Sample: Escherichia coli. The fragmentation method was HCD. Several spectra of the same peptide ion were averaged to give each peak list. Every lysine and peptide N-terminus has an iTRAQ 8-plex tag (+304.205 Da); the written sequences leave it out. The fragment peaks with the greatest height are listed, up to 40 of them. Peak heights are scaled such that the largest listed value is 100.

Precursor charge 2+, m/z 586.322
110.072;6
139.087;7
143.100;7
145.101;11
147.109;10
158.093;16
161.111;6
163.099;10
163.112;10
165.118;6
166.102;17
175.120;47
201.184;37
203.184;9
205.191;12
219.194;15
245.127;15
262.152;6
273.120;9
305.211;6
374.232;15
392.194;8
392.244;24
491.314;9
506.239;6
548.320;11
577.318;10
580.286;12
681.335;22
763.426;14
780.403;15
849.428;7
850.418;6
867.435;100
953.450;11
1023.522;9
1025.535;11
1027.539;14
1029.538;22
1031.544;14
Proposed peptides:
  SVTGNFSR, 99%
Mods: only the fixed ones; Calculated monoisotopic mass: 1170.6300 Da; Share of listed intensity explained: 36%
Peaks accounted for: 158.09 y1-NH3, 175.12 y1, 245.13 y2-NH3, 262.15 y2, 273.12 TGN internal, 305.21 whole tag, 392.19 y3-NH3, 392.24 b1, 491.31 b2, 506.24 y4-NH3, 577.32 prec-H2O++, 580.29 y5, 681.34 y6, 763.43 b5, 780.40 y7